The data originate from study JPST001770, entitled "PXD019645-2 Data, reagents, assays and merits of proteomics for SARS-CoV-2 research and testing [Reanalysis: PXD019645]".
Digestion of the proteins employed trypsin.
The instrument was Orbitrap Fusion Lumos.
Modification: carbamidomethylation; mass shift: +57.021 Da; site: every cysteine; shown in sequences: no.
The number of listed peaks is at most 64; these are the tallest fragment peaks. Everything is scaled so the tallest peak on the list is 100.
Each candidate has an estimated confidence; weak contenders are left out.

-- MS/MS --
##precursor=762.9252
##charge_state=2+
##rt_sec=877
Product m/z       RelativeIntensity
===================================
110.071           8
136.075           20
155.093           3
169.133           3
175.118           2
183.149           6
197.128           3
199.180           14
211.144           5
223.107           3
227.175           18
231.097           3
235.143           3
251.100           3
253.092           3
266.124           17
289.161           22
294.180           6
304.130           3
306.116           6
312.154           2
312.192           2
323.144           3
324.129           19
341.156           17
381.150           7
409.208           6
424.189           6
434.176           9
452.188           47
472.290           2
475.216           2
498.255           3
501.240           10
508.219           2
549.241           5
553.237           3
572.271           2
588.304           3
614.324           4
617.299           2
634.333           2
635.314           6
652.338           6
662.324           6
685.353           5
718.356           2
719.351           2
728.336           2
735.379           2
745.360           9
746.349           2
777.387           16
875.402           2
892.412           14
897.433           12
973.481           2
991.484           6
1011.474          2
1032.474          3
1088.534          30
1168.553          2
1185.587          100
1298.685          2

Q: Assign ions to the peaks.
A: 136.08 (imm Y); 169.13 (internal PV-CO); 175.12 (y1); 183.15 (internal IP-CO); 197.13 (internal PV); 199.18 (a2); 211.14 (internal IP); 227.18 (b2); 289.16 (y2); 294.18 (internal PPV); 312.15 (internal PVD); 409.21 (internal PPVD); 475.22 (internal PVDY); 501.24 (y4); 572.27 (internal PPVDY); 588.30 (internal PVDYL); 614.32 (y5); 685.35 (internal PPVDYL); 777.39 (y6); 892.41 (y7); 991.48 (y8); 1088.53 (y9); 1168.55 (y10-NH3); 1185.59 (y10)

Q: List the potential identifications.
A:
- LIIPPVDYLPDNR, probability 0.99